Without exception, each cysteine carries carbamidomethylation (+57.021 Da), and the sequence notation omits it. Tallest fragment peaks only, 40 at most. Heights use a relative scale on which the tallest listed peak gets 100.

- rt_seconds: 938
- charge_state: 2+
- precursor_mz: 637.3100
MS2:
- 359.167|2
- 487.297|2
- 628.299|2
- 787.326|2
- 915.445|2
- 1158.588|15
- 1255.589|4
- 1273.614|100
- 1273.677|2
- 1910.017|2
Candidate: DSRPSEDGAAIR
Posterior probability: 0.90
Formula: C50H84N18O21
Precursor error: -0.3 ppm
Protein match: Transcriptional repressor NrdR (nrdR, B8H533)
Protein's organism: Caulobacter vibrioides
Measured neutral mass: 1272.605 Da
Fragment assignments: {"1273.614": "parent", "1158.588": "y11", "628.299": "parent-H2O^2", "487.297": "y5", "787.326": "b7", "915.445": "y9", "359.167": "b3"}

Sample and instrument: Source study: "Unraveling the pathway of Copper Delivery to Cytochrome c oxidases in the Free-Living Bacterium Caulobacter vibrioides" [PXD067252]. The sample was sourced from Caulobacter vibrioides NA1000. Recorded for this sample: strain: NA1000; material: whole cells. Digestion enzyme: trypsin. Measurements were performed with timsTOF Pro as the instrument.